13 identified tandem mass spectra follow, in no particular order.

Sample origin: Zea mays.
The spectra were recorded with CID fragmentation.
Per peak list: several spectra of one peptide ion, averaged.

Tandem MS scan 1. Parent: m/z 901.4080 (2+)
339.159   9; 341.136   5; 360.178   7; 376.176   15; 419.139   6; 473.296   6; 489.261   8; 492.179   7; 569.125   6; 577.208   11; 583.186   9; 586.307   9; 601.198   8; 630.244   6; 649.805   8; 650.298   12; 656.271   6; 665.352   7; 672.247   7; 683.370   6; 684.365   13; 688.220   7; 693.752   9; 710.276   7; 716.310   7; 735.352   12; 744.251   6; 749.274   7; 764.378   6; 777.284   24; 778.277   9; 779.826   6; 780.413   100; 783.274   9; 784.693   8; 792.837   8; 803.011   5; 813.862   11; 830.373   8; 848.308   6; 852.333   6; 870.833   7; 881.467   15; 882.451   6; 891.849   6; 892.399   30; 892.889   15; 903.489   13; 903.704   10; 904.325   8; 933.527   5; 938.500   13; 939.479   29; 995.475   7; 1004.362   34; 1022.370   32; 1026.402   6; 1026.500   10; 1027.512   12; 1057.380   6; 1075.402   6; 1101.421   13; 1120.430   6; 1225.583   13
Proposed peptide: ASSSEDAESGTPPPLGGDK (confident)
Bonds covered: 10 of 18 | Order taken from the database: A1-S4, E5-D6, A7-E8, G16-K19
Peak labels:
* 376.18 = y4
* 419.14 = int(SSED)
* 489.26 = y5
* 577.21 = b6
* 586.31 = y6
* 630.24 = b7-H2O
* 665.35 = y7-H2O
* 683.37 = y7
* 735.35 = y15^2
* 777.28 = b8
* 778.28 = b8 iso1
* 780.41 = y8
* 813.86 = y17-NH3^2
* 881.47 = y9
* 892.40 = prec-H2O^2
* 892.89 = prec-NH3^2
* 938.50 = y10
* 1004.36 = b11-H2O
* 1022.37 = b11
* 1101.42 = b12-H2O
* 1225.58 = y13

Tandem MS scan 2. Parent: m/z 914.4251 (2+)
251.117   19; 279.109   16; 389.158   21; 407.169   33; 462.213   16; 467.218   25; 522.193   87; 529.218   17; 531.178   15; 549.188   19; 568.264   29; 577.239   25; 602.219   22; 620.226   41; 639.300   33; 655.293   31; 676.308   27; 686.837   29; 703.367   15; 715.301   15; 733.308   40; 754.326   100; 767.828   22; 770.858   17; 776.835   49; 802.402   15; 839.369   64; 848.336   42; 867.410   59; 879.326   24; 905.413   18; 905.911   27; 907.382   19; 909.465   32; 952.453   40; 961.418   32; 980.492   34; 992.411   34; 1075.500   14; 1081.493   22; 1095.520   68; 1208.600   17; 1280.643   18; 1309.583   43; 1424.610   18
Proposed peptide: ASETC[+57.0215]ALDLIDATYER (confident)
Bonds covered: 11 of 15 | Order taken from the database: A1-E3, Y14-R16
Peak labels:
* 389.16 = b4
* 467.22 = y3
* 531.18 = b5-H2O
* 549.19 = b5
* 568.26 = y4
* 602.22 = b6-H2O
* 620.23 = b6
* 639.30 = y5
* 715.30 = b7-H2O
* 733.31 = b7
* 754.33 = y6
* 770.86 = y13^2
* 848.34 = b8
* 867.41 = y7
* 905.41 = prec-H2O^2
* 905.91 = prec-H2O^2 iso1
* 961.42 = b9
* 980.49 = y8
* 1095.52 = y9
* 1208.60 = y10

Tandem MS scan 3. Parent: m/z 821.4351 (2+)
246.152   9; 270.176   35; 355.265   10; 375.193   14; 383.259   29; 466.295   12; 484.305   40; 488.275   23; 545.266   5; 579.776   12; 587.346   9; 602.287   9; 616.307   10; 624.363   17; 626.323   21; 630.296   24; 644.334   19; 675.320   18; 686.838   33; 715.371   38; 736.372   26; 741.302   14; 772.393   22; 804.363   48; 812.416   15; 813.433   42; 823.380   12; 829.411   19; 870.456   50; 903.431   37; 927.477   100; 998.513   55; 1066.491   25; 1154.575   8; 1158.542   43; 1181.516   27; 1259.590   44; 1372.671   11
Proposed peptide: AVVITC[+57.0215]AGGPEVLEAR (confident)
Bonds covered: 12 of 15 | Order taken from the database: A1-V2, P10-E11, A15-R16
Peak labels:
* 246.15 = y2
* 270.18 = b3
* 355.27 = a4
* 375.19 = y3
* 383.26 = b4
* 466.30 = b5-H2O
* 484.31 = b5
* 488.28 = y4
* 579.78 = y11^2
* 587.35 = y5
* 626.32 = b6-H2O
* 630.30 = y12^2
* 644.33 = b6
* 686.84 = y13^2
* 715.37 = b7
* 736.37 = y14^2
* 772.39 = b8
* 812.42 = prec-H2O^2
* 813.43 = y7
* 829.41 = b9
* 870.46 = y8
* 927.48 = y9
* 998.51 = y10
* 1154.58 = b12
* 1158.54 = y11
* 1259.59 = y12
* 1372.67 = y13

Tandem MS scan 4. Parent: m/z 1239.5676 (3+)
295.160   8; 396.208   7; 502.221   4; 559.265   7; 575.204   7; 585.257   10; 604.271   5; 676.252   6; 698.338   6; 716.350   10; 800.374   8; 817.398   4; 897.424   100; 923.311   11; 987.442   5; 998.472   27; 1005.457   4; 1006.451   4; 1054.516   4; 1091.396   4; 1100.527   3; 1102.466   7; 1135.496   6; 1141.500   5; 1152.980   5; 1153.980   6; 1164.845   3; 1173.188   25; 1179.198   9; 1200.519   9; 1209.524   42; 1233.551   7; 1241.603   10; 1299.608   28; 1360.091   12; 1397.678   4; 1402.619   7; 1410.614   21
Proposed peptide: DIC[+57.0215]GETSC[+57.0215]PATGDFVLSHQQTLPGFTPPGSYTIY (fairly confident)
Bonds covered: 13 of 33 | Order taken from the database: D1-E5, S7-C8, P9-A10, T11-Q20, P23-F25, P28-S30, I33-Y34
Peak labels:
* 295.16 = y2
* 396.21 = y3
* 502.22 = int(PPGSY)
* 559.27 = y4
* 575.20 = b5
* 676.25 = b6
* 800.37 = y7
* 897.42 = y8
* 923.31 = b8
* 998.47 = y9
* 1091.40 = b10
* 1102.47 = b20^2
* 1152.98 = b21^2
* 1200.52 = b22-H2O^2
* 1209.52 = b22^2
* 1233.55 = prec-H2O^3
* 1299.61 = y12
* 1360.09 = b25^2
* 1397.68 = y26^2
* 1410.61 = b26^2

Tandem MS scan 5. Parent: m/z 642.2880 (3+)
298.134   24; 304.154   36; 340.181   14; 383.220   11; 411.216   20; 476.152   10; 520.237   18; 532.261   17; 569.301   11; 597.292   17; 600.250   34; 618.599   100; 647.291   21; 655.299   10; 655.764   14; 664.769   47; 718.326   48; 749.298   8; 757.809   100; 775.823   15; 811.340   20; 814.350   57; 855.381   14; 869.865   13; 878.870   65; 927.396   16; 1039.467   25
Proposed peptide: APELWEC[+57.0215]PSHADIDER (confident)
Bonds covered: 12 of 15 | Order taken from the database: P8-S9, I13-D14, E15-R16
Peak labels:
* 298.13 = b3
* 304.15 = y2
* 340.18 = int(PEL)
* 383.22 = a4
* 411.22 = b4
* 476.15 = int(WEC[+57.0215])
* 520.24 = y9^2
* 532.26 = y4
* 569.30 = a5
* 597.29 = b5
* 600.25 = y10^2
* 618.60 = y15^3
* 647.29 = y5
* 655.30 = int(PELWE)
* 655.76 = y11-H2O^2
* 664.77 = y11^2
* 718.33 = y6
* 749.30 = y12-NH3^2
* 757.81 = y12^2
* 811.34 = b14^2
* 814.35 = y13^2
* 855.38 = y7
* 869.87 = y14-H2O^2
* 878.87 = y14^2
* 927.40 = y15^2
* 1039.47 = y9

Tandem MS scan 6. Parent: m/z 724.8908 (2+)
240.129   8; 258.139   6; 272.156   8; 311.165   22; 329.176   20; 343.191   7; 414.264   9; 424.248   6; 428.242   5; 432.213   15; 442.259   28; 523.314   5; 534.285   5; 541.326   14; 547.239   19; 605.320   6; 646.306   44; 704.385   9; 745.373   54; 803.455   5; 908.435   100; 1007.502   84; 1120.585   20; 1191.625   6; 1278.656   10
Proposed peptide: AVSAIVYVVDAADR (confident)
Bonds covered: 9 of 13 | Order taken from the database: A1-V2, A11-R14
Peak labels:
* 240.13 = b3-H2O
* 258.14 = b3
* 272.16 = int(SAI)
* 311.17 = b4-H2O
* 329.18 = b4
* 414.26 = a5
* 424.25 = b5-H2O
* 432.21 = y4
* 442.26 = b5
* 523.31 = b6-H2O
* 541.33 = b6
* 547.24 = y5
* 646.31 = y6
* 704.39 = b7
* 745.37 = y7
* 803.46 = b8
* 908.44 = y8
* 1007.50 = y9
* 1120.59 = y10
* 1191.63 = y11
* 1278.66 = y12

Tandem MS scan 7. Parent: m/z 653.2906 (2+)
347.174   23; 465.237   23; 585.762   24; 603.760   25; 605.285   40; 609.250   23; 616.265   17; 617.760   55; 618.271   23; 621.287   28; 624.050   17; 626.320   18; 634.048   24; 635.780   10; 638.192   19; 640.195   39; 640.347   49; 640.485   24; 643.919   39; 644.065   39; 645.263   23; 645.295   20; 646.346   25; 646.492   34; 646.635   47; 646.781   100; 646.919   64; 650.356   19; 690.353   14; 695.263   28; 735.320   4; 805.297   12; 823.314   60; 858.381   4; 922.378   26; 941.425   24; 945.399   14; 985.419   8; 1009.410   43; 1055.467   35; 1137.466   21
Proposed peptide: APQSVQEEDM[+15.9949]R (confident)
Bonds covered: 6 of 10 | Order taken from the database: E7-R11
Peak labels:
* 465.24 = b5-H2O
* 585.76 = y10-CH4SO^2
* 609.25 = y10-NH3^2
* 617.76 = y10^2
* 618.27 = y10^2 iso1
* 621.29 = prec-CH4SO^2
* 695.26 = y5
* 805.30 = y6-H2O
* 823.31 = y6
* 858.38 = y7-CH4SO
* 922.38 = y7
* 945.40 = y8-CH4SO
* 1009.41 = y8
* 1137.47 = y9

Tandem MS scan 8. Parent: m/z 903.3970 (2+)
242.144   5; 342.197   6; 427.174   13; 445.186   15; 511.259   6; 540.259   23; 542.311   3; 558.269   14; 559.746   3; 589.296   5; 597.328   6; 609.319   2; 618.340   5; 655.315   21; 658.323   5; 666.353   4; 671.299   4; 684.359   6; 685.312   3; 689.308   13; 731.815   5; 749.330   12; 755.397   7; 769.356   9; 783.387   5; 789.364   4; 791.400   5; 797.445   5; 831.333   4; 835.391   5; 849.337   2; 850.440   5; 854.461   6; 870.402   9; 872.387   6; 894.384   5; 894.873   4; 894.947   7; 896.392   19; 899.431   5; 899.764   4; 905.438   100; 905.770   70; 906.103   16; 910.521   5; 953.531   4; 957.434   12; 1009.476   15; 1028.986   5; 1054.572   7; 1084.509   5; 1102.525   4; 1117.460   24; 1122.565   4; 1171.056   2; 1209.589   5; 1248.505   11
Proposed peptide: DDLTLMC[+57.0215]STNPSLMAH (confident)
Bonds covered: 9 of 15 | Order taken from the database: D1-L3, S12-H16
Peak labels:
* 427.17 = b4-H2O
* 445.19 = b4
* 540.26 = b5-H2O
* 558.27 = b5
* 655.32 = y6
* 671.30 = b6-H2O
* 689.31 = b6
* 731.82 = y13^2
* 769.36 = y7
* 831.33 = b7-H2O
* 849.34 = b7
* 870.40 = y8
* 894.38 = prec-H2O^2
* 894.87 = prec-NH3^2
* 957.43 = y9
* 1117.46 = y10
* 1248.51 = b11

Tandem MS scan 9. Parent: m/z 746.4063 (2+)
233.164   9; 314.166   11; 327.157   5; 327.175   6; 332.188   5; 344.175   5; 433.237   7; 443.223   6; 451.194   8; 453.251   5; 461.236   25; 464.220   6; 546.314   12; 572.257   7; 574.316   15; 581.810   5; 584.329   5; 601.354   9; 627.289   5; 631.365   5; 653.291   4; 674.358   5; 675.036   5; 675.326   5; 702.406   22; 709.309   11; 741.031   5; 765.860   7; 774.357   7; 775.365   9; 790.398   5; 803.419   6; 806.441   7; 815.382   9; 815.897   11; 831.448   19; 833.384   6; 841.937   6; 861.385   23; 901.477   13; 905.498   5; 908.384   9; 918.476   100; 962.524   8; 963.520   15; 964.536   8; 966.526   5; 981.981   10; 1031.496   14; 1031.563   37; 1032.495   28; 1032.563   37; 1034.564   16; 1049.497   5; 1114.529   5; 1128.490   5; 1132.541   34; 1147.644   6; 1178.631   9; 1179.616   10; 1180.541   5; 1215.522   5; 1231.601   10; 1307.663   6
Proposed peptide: AIEFLSETNNLLK (confident)
Bonds covered: 7 of 12 | Order taken from the database: A1-I2, N9-K13
Peak labels:
* 314.17 = b3
* 433.24 = a4
* 443.22 = b4-H2O
* 461.24 = b4
* 546.31 = a5
* 574.32 = b5
* 584.33 = y5-NH3
* 601.35 = y5
* 702.41 = y6
* 790.40 = b7
* 831.45 = y7
* 918.48 = y8
* 1031.56 = y9
* 1032.56 = y9 iso1
* 1178.63 = y10
* 1179.62 = y10 iso1
* 1307.66 = y11

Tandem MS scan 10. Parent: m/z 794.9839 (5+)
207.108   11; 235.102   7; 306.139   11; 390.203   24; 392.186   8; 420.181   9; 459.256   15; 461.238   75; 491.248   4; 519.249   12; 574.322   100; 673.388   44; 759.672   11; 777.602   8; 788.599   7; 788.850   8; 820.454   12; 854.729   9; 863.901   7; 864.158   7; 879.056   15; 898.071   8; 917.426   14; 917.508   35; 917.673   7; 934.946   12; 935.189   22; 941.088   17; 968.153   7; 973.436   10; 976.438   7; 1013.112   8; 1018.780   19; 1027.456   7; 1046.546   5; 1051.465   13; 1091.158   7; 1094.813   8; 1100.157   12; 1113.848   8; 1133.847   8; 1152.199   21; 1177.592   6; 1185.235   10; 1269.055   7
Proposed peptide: AYANVNDYC[+57.0215]WHQLISHWLNTHAVMEPFVIATNR (fairly confident)
Bonds covered: 12 of 32 | Order taken from the database: A1-Y2, N6-V23, T31-R33
Peak labels:
* 207.11 = a2
* 235.10 = b2
* 306.14 = b3
* 390.20 = y3
* 392.19 = a4
* 420.18 = b4
* 459.26 = y8^2
* 461.24 = y4
* 491.25 = a5
* 519.25 = b5
* 574.32 = y5
* 673.39 = y6
* 820.45 = y7
* 917.51 = y8
* 1018.78 = b25^3
* 1046.55 = y9
* 1100.16 = b27^3
* 1177.59 = y10

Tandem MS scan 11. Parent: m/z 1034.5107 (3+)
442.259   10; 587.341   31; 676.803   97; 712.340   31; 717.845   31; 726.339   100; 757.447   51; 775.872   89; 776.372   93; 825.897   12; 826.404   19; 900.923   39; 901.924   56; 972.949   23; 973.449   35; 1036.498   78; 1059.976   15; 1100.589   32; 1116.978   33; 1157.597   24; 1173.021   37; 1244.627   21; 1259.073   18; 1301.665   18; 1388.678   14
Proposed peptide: AASPQSPVHDYAAGVVYSGSGDDLGLQQIAK (fairly confident)
Bonds covered: 10 of 30 | Order taken from the database: A1-G14, D22-L24, G25-L26, Q27-K31
Peak labels:
* 442.26 = y4-NH3
* 587.34 = y5
* 676.80 = b14^2
* 726.34 = b15^2
* 757.45 = y7
* 775.87 = b16^2
* 776.37 = y15^2
* 825.90 = y16^2
* 826.40 = y16^2 iso1
* 900.92 = b18^2
* 972.95 = b20^2
* 973.45 = b20^2 iso1
* 1100.59 = y10
* 1157.60 = y11
* 1173.02 = b24^2
* 1244.63 = y12
* 1301.67 = y13
* 1388.68 = y14

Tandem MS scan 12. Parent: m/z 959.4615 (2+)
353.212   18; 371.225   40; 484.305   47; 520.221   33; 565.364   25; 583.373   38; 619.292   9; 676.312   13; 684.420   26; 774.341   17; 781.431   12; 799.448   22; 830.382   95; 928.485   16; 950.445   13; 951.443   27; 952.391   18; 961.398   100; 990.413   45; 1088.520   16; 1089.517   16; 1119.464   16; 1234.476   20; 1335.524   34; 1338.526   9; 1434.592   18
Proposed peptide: AVTVIVTDEC[+57.0215]PGGVC[+57.0215]AGGR (confident)
Bonds covered: 10 of 18 | Order taken from the database: A1-V4, P11-G12, C15-R19
Peak labels:
* 353.21 = b4-H2O
* 371.23 = b4
* 484.31 = b5
* 520.22 = y5
* 565.36 = b6-H2O
* 583.37 = b6
* 619.29 = y6
* 676.31 = y7
* 684.42 = b7
* 774.34 = y15^2
* 781.43 = b8-H2O
* 799.45 = b8
* 830.38 = y9
* 928.49 = b9
* 950.45 = prec-H2O^2
* 990.41 = y10
* 1088.52 = b10
* 1089.52 = b10 iso1
* 1119.46 = y11
* 1234.48 = y12
* 1335.52 = y13
* 1434.59 = y14

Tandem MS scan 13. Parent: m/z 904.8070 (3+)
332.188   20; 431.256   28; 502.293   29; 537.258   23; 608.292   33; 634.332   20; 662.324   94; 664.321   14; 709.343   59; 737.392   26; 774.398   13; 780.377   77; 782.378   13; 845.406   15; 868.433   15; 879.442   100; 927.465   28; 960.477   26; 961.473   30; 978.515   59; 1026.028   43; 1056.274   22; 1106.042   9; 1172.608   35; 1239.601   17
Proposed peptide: AFLVAC[+57.0215]PPAGPASPVADLVVATADFQK (fairly confident)
Bonds covered: 12 of 26 | Order taken from the database: A1-L3, P7-A9, G10-S13, P14-L18, D24-K27
Peak labels:
* 332.19 = b3
* 431.26 = b4
* 502.29 = b5
* 537.26 = y4
* 608.29 = y5
* 634.33 = a6
* 662.32 = b6
* 709.34 = y6
* 737.39 = y14^2
* 780.38 = y7
* 879.44 = y8
* 927.47 = b9
* 961.47 = y9-NH3
* 978.52 = y9
* 1026.03 = y21^2
* 1106.04 = y22^2
* 1239.60 = b13